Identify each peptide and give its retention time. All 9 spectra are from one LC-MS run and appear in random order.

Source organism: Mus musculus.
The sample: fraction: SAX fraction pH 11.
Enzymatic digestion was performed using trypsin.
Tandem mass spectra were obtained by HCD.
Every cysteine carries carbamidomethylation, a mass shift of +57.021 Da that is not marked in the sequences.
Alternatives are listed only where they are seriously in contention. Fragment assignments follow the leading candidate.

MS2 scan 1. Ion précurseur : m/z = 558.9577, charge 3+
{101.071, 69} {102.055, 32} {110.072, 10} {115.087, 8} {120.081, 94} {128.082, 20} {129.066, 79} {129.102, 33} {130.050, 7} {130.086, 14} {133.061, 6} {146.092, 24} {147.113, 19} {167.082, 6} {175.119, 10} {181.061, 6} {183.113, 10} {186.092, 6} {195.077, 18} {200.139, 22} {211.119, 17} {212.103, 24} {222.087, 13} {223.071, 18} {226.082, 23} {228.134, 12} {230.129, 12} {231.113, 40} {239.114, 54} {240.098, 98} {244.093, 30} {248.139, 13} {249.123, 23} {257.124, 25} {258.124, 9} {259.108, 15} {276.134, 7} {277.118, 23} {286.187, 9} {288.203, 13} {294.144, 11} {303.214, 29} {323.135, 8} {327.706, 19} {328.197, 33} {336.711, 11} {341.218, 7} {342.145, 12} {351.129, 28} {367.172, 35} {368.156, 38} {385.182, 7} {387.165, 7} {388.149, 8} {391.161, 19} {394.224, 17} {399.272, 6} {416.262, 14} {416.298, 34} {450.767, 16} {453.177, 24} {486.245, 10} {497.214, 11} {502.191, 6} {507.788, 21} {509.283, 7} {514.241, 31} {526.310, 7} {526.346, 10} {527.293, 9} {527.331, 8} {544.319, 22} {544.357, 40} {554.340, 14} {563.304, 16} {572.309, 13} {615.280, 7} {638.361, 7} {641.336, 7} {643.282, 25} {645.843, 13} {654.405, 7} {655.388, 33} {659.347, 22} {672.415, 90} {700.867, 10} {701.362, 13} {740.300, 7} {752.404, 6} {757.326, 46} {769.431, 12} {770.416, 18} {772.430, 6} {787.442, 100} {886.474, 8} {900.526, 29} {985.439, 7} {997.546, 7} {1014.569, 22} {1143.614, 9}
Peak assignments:
787.442 y(6)
240.098 b(2)-NH3
120.081 Imm-F
672.415 y(5)
101.071 a(1)
239.114 b(2)-H2O
757.326 b(6)-H2O
544.357 y(4)
368.156 b(3)-NH3
367.172 b(3)-H2O
416.298 y(3)
129.102 y(1)-H2O
655.388 y(5)-NH3
328.197 y(5)-NH3++
102.055 Imm-E
514.241 b(4)-H2O
244.093 internal-EN
900.526 y(7)
303.214 y(2)
257.124 b(2)
643.282 b(5)-H2O
277.118 internal-FE
249.123 internal-FE-CO
226.082 internal-EN-H2O
1014.569 y(8)
200.139 y(3)-NH3++
507.788 y(8)++
391.161 internal-FEN
147.113 y(1)
770.416 y(6)-NH3
394.224 y(6)++
450.767 y(7)++
563.304 y(9)-H2O++
259.108 internal-FE-H2O
130.086 y(1)-NH3
572.309 y(9)++
248.139 internal-QF-CO
645.843 y(10)++
701.362 y(11)-NH3++
769.431 y(6)-H2O
228.134 internal-NL
336.711 y(5)++
526.346 y(4)-H2O
700.867 y(11)-H2O++
286.187 y(2)-NH3
1143.614 y(9)
527.331 y(4)-NH3
526.310 internal-QQLR
276.134 internal-QF
985.439 b(8)-H2O
385.182 b(3)
997.546 y(8)-NH3
399.272 y(3)-NH3
Candidate: QQQFENLDQQLRK (prob. 99%)
RT (min): 57.5

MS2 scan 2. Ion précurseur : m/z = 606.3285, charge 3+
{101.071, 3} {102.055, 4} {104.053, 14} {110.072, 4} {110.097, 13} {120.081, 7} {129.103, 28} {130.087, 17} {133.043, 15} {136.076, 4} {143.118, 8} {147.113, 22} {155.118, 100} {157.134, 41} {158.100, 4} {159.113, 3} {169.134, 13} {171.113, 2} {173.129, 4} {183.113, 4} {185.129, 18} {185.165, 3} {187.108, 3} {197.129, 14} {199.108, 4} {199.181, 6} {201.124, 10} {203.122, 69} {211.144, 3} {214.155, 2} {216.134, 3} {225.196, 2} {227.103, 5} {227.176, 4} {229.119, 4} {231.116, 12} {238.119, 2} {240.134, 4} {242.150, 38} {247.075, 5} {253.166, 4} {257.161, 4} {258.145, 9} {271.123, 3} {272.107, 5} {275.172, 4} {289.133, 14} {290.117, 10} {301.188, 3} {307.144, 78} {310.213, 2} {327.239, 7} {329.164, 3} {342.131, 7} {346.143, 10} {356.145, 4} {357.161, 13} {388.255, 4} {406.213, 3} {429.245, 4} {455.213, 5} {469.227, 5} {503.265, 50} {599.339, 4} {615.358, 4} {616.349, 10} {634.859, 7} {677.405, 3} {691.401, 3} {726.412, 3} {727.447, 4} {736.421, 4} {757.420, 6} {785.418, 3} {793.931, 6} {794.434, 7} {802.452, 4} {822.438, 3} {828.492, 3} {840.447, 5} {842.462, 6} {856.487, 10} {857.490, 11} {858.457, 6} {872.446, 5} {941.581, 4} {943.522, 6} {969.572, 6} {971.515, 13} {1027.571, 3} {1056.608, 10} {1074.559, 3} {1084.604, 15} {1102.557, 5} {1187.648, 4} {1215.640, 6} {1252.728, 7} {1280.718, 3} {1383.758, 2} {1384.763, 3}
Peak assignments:
307.144 y(2)
203.122 a(2)
503.265 y(4)
129.103 y(1)-H2O
147.113 y(1)
130.087 y(1)-NH3
133.043 Imm-C(cam)
289.133 y(2)-H2O
104.053 Imm-M
357.161 internal-PVC
231.116 b(2)
290.117 y(2)-NH3
346.143 b(3)
616.349 y(5)
794.434 y(14)++ M+1
793.931 y(14)++
1102.557 b(10)
802.452 y(7)
615.358 y(11)++
102.055 Imm-E
736.421 y(13)++
406.213 y(3)
785.418 y(7)-NH3
1074.559 a(10)
310.213 internal-VLP
Candidate: VMDLEARTVSVLPVCK (prob. 99%)
RT (min): 92.6

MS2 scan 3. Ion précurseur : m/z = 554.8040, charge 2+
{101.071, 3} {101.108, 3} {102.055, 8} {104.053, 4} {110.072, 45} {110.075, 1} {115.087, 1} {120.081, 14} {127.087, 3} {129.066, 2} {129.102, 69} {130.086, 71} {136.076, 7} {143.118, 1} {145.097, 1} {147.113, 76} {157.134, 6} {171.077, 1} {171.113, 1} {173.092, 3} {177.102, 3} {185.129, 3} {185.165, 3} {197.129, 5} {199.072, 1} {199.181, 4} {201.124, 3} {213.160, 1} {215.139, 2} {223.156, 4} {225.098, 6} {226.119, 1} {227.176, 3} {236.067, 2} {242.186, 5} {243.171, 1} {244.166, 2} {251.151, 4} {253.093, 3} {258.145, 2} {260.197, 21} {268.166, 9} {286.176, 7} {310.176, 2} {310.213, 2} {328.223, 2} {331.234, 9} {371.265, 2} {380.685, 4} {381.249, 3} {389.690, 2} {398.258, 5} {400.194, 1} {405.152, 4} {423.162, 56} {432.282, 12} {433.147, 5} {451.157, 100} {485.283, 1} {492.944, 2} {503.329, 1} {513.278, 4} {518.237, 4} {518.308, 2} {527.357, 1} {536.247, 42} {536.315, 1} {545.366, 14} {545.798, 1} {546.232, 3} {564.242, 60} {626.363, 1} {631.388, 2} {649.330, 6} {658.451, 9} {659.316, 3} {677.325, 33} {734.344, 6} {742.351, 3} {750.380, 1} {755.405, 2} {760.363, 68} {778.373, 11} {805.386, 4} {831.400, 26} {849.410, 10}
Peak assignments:
451.157 b(4)
147.113 y(1)
130.086 y(1)-NH3
129.102 y(1)-H2O
760.363 b(7)-H2O
564.242 b(5)
423.162 a(4)
110.072 Imm-H
536.247 a(5)
677.325 b(6)
831.400 b(8)-H2O
260.197 y(2)
545.366 y(5)
432.282 y(4)
778.373 b(7)
849.410 b(8)
268.166 internal-LTA-H2O
658.451 y(6)
331.234 y(3)
286.176 internal-LTA
157.134 internal-AL-CO
649.330 a(6)
225.098 internal-DH-CO
398.258 y(7)++
197.129 internal-LT-H2O
242.186 y(2)-H2O
433.147 b(4)-H2O
380.685 b(7)-H2O++
223.156 internal-HI-CO
251.151 internal-HI
199.181 internal-IL-CO
101.071 Imm-Q
659.316 b(6)-H2O
546.232 b(5)-H2O
253.093 internal-DH
173.092 internal-TA
227.176 internal-IL
101.108 Imm-K
185.129 internal-AL
215.139 internal-LT
310.213 internal-ILT-H2O
389.690 b(7)++
328.223 internal-ILT
527.357 y(5)-H2O
545.798 precursor-H2O++
199.072 b(2)
243.171 y(2)-NH3
145.097 internal-TA-CO
750.380 a(7)
171.077 a(2)
Candidate: [Gln->pyro-Glu]-QSDHILTALK (prob. 99%)
RT (min): 72.1

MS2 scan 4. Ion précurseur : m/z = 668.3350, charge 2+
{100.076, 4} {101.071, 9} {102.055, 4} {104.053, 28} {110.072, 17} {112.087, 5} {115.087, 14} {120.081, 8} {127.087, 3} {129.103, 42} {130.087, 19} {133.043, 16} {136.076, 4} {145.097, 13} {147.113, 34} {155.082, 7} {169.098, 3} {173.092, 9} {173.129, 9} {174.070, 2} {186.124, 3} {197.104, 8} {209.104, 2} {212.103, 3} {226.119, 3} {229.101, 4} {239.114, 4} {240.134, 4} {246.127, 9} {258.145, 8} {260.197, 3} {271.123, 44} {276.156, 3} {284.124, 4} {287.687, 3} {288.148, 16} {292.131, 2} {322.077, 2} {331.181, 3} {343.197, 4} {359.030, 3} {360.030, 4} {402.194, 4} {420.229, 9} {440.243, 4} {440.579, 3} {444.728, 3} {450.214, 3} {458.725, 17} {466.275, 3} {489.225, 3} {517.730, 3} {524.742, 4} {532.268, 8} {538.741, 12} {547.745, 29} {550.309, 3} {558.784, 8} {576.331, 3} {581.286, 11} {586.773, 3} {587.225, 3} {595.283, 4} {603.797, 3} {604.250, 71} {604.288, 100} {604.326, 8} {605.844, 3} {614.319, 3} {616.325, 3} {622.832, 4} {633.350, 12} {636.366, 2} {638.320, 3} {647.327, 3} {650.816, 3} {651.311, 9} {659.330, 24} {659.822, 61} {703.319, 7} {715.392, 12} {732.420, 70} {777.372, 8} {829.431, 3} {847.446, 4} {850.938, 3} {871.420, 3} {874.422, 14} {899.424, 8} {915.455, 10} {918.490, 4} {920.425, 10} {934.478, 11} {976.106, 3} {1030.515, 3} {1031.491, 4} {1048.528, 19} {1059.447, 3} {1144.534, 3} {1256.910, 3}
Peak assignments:
604.250 b(5)
732.420 y(6)
659.822 precursor-NH3++
271.123 b(2)-NH3
129.103 y(1)-H2O
147.113 y(1)
104.053 Imm-M
659.330 precursor-H2O++
1048.528 y(9)
130.087 y(1)-NH3
458.725 b(8)++
133.043 Imm-C(cam)
288.148 b(2)
538.741 b(9)++
715.392 y(6)-NH3
633.350 y(5)
934.478 y(8)
420.229 y(3)
899.424 b(8)-NH3
703.319 b(6)
112.087 Imm-R-NH3
1031.491 y(9)-NH3
847.446 y(7)
595.283 b(10)++
402.194 b(3)
587.225 b(5)-NH3
260.197 y(2)
616.325 y(5)-NH3
586.773 b(10)-NH3++
1030.515 y(9)-H2O
450.214 b(8)-NH3++
829.431 y(7)-H2O
489.225 b(4)
1059.447 b(9)-NH3
576.331 y(4)
Candidate: MRNSDVGRCLK (prob. 99%)
RT (min): 12.0

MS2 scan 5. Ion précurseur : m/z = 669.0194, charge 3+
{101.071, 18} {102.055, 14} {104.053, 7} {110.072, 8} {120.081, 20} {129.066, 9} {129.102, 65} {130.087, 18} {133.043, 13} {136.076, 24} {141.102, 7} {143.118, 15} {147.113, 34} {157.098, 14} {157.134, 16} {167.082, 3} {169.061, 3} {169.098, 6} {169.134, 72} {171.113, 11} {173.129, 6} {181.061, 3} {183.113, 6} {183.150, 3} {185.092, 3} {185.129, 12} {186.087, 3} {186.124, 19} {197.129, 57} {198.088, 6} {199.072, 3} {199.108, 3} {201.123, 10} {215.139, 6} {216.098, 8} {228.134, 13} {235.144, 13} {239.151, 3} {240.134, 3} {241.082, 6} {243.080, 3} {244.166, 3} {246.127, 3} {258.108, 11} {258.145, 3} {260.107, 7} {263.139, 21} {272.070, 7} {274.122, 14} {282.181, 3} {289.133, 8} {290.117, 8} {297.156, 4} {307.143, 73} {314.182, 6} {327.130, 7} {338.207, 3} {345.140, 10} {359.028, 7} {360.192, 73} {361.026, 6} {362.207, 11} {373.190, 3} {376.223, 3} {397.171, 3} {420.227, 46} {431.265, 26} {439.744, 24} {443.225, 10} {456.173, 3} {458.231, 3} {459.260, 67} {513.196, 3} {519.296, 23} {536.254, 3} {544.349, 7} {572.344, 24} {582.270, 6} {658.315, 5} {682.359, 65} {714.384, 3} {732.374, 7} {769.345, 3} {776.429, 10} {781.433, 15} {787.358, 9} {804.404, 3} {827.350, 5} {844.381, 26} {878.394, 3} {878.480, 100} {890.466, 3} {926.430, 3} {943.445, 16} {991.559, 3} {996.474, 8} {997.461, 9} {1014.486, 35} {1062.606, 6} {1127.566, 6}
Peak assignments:
878.480 y(7)
307.143 y(2)
360.192 internal-PVY
169.134 internal-PV-CO
459.260 internal-PVYV
129.102 y(1)-H2O
682.359 y(5)
197.129 internal-PV
420.227 y(3)
1014.486 b(10)
147.113 y(1)
844.381 b(8)
439.744 y(7)++
572.344 internal-PVYVI
136.076 Imm-Y
519.296 y(4)
263.139 internal-VY
186.124 b(2)
130.087 y(1)-NH3
101.071 Imm-Q
157.134 internal-AL-CO
943.445 b(9)
143.118 internal-VA-CO
781.433 y(6)
274.122 internal-IC
157.098 internal-GV
102.055 Imm-E
133.043 Imm-C(cam)
228.134 internal-GVA
235.144 internal-VY-CO
185.129 internal-AL
258.108 internal-QE
362.207 internal-VYV
171.113 internal-VA
345.140 internal-QES
443.225 b(4)
997.461 b(10)-NH3
787.358 b(7)
996.474 b(10)-H2O
289.133 y(2)-H2O
216.098 internal-SQ
290.117 y(2)-NH3
327.130 internal-QES-H2O
732.374 internal-PVYVIC
169.098 b(2)-NH3
314.182 b(3)
1127.566 b(11)
1062.606 y(9)
198.088 internal-SQ-H2O
827.350 b(8)-NH3
658.315 b(6)
297.156 b(3)-NH3
376.223 internal-YVI
536.254 internal-YVIC
373.190 internal-VIC
991.559 y(8)
246.127 internal-IC-CO
282.181 internal-ALP
926.430 b(9)-NH3
769.345 b(7)-H2O
Candidate: GKQESQEGVALPVYVICK (prob. 99%)
RT (min): 89.5

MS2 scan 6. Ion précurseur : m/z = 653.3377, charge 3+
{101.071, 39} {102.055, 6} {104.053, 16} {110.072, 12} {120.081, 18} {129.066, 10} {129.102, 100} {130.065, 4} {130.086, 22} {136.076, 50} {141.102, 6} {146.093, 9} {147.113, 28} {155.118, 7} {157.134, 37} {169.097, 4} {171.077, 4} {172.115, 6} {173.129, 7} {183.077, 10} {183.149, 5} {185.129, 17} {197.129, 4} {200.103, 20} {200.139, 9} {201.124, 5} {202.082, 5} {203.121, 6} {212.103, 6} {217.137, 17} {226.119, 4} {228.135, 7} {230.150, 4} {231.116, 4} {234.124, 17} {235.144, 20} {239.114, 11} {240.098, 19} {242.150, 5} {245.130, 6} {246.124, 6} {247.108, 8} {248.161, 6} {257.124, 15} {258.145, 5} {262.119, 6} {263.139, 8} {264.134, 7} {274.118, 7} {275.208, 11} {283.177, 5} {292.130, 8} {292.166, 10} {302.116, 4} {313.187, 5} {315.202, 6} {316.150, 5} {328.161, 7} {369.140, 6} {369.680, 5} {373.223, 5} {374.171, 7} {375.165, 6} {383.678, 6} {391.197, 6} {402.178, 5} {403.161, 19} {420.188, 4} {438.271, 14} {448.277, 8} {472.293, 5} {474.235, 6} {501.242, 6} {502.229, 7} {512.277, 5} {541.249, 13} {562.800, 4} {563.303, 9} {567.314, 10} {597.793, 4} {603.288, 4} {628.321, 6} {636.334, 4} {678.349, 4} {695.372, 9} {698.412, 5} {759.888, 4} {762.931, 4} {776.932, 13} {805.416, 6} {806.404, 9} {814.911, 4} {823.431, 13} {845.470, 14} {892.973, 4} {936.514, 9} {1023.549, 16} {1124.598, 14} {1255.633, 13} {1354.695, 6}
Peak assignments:
129.102 y(1)-H2O
136.076 Imm-Y
101.071 Imm-Q
157.134 a(2)
147.113 y(1)
130.086 y(1)-NH3
185.129 b(2)
104.053 Imm-M
1023.549 y(8)
1124.598 y(9)
438.271 y(3)
823.431 y(6)
1255.633 y(10)
275.208 y(2)
567.314 y(4)
695.372 y(5)
806.404 y(6)-NH3
936.514 y(7)
328.161 internal-AQQ
102.055 Imm-E
628.321 y(10)++
805.416 y(6)-H2O
1354.695 y(11)
391.197 internal-QYV
512.277 y(8)++
313.187 b(3)
420.188 internal-QQY
562.800 y(9)++
678.349 y(5)-NH3
Candidate: LAQQYVMTSLQQEYKK (prob. 99%)
RT (min): 83.7

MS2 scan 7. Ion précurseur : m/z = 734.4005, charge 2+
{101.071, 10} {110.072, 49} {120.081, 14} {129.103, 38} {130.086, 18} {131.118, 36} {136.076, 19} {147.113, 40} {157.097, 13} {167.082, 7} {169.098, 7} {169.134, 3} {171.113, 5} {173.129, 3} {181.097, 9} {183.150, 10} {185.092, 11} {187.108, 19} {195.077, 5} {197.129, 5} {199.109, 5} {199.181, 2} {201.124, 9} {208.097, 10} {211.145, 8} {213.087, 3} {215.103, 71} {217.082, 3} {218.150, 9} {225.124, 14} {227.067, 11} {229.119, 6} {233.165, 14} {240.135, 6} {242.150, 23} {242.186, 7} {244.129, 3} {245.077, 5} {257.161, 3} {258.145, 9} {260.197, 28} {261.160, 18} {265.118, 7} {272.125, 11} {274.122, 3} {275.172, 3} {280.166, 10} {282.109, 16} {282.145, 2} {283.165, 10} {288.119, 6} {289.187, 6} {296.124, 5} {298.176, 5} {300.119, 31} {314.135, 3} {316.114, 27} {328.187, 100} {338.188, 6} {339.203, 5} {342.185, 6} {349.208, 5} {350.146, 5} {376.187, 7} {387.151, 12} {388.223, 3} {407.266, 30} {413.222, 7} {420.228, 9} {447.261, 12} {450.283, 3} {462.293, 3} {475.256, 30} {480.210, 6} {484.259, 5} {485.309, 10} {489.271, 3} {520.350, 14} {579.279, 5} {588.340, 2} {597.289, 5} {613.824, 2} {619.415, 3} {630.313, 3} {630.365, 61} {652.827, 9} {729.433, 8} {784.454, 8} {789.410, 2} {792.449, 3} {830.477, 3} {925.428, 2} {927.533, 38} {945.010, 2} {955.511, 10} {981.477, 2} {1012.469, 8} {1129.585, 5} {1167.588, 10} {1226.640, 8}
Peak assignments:
630.365 y(6)
147.113 y(1)
927.533 y(9)
129.103 y(1)-H2O
300.119 internal-PSD
242.150 b(2)
130.086 y(1)-NH3
282.109 internal-PSD-H2O
225.124 b(2)-NH3
280.166 internal-PTV-H2O
101.071 Imm-Q
218.150 y(2)
201.124 y(2)-NH3
420.228 y(4)
729.433 y(7)
1226.640 y(12)
413.222 internal-PLMA
289.187 y(3)
342.185 internal-PLM
339.203 b(3)
597.289 internal-PSDPTV
298.176 internal-PTV
484.259 internal-PLMAA
296.124 internal-DPT-H2O
1129.585 y(11)
314.135 internal-DPT
830.477 y(8)
274.122 internal-MAA
613.824 y(12)++
Candidate: LQPSDPTVPLMAAK (prob. 99%)
RT (min): 78.5

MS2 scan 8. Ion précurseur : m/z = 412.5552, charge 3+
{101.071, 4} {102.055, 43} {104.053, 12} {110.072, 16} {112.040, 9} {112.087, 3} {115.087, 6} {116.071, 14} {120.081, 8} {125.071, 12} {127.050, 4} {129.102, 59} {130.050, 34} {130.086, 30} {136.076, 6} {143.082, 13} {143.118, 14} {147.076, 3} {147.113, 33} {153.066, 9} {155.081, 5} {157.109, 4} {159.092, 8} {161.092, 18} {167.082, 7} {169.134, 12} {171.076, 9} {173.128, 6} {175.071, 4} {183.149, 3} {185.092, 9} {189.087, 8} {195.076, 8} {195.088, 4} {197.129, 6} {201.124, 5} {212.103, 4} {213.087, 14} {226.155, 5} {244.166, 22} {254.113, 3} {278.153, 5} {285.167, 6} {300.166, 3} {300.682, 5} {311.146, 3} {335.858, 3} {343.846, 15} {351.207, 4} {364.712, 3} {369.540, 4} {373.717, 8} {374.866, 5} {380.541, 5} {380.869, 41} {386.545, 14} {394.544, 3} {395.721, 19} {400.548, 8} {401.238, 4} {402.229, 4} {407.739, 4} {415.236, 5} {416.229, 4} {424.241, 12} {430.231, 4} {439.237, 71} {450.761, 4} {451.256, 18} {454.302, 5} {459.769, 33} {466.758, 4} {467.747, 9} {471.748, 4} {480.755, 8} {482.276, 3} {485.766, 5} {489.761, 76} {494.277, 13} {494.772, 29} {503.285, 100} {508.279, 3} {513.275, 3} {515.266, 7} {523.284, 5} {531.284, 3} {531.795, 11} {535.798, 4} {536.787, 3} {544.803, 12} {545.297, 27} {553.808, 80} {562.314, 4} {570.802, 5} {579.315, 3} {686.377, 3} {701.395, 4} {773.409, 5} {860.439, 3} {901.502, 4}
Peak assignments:
503.285 y(8)++
553.808 y(9)++
129.102 y(1)-H2O
102.055 a(1)
130.050 b(1)
147.113 y(1)
459.769 y(7)++
130.086 y(1)-NH3
494.772 y(8)-NH3++
451.256 y(7)-NH3++
213.087 b(2)-H2O
494.277 y(8)-H2O++
104.053 Imm-M
544.803 y(9)-H2O++
278.153 y(2)
901.502 y(7)-NH3
562.314 y(4)
450.761 y(7)-H2O++
101.071 Imm-Q
369.540 y(9)+++
407.739 y(6)-NH3++
112.087 Imm-R-NH3
335.858 y(8)+++
Candidate: [Acetyl]-STSSLRRQMK (prob. 98%)
RT (min): 20.8

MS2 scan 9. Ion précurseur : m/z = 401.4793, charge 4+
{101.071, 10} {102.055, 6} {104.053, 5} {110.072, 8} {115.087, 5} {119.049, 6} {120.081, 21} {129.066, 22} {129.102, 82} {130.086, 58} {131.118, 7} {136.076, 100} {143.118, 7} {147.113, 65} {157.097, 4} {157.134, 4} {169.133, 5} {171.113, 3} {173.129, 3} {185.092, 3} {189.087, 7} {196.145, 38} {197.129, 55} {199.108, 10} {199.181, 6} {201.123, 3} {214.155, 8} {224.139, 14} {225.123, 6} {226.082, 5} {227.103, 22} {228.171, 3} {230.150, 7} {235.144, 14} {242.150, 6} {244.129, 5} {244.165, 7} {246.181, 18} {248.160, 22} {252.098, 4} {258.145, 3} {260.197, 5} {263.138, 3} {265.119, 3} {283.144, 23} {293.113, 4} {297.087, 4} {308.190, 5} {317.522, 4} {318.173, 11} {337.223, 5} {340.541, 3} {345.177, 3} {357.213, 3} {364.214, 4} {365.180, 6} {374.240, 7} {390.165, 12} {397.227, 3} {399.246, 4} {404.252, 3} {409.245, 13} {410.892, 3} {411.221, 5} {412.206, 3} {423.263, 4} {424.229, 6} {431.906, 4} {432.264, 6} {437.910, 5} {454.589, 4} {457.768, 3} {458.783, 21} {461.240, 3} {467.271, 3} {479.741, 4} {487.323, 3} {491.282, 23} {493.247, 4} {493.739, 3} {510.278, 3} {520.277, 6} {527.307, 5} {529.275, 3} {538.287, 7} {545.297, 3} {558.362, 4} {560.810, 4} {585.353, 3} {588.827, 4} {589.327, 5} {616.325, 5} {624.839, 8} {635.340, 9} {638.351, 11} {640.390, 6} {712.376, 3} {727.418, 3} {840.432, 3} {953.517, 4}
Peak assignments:
136.076 Imm-Y
129.102 y(1)-H2O
147.113 y(1)
130.086 y(1)-NH3
246.181 y(2)
224.139 b(2)-H2O
409.245 y(3)
390.165 internal-PEY
318.173 y(5)++
101.071 a(1)
635.340 y(5)
624.839 y(10)++
214.155 a(2)
538.287 y(4)
102.055 Imm-E
225.123 b(2)-NH3
432.264 b(7)-H2O++
242.150 b(2)
520.277 y(4)-H2O
337.223 b(3)-H2O
527.307 internal-QNRK
589.327 b(10)-H2O++ M+1
616.325 y(10)-NH3++
454.589 y(11)+++
560.810 y(9)++
399.246 internal-NRK
588.827 b(10)-H2O++
397.227 precursor-NH3++++
228.171 y(2)-H2O
Candidate: QILQNRKSPEYVK (prob. 99%)
RT (min): 24.5